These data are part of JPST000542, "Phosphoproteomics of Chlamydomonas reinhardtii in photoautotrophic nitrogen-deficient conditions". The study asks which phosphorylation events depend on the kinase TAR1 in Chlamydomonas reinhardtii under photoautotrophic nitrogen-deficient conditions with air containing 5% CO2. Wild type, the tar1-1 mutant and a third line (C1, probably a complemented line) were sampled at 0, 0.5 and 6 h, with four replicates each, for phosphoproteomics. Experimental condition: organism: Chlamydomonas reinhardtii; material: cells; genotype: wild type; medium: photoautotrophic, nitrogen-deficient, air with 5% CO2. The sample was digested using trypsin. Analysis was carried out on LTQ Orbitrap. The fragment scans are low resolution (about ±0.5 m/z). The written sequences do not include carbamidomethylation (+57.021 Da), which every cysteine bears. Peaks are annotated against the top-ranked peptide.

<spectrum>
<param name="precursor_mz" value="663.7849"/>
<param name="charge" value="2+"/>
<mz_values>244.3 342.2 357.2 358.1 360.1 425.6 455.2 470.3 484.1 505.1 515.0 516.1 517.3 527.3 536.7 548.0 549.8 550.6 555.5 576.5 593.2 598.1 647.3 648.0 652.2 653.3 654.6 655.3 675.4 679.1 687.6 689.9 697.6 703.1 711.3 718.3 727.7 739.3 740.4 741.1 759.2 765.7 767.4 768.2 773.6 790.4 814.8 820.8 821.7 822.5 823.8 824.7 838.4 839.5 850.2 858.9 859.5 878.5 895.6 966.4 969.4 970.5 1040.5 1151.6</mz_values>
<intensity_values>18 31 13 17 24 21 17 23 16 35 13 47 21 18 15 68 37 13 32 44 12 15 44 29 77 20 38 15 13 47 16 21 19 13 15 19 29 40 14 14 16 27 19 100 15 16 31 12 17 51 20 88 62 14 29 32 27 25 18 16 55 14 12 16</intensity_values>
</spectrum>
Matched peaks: 358.1 [b3], 360.1 [y3-NH3], 505.1 [b4], 549.8 [y9++], 652.2 [y5], 653.3 [y5 iso1], 654.6 [prec-H2O++], 675.4 [b6], 790.4 [b7], 822.5 [y7], 969.4 [y8], 970.5 [y8 iso1]
Top hit: DLEFGIDCDSR - confident, 99%
Mods: only the fixed ones
Formula: C54H83N15O22S
Bonds covered: 5 of 10
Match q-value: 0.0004
Order not fixed by the main ion series: D1-L2, G5-I6, C8-R11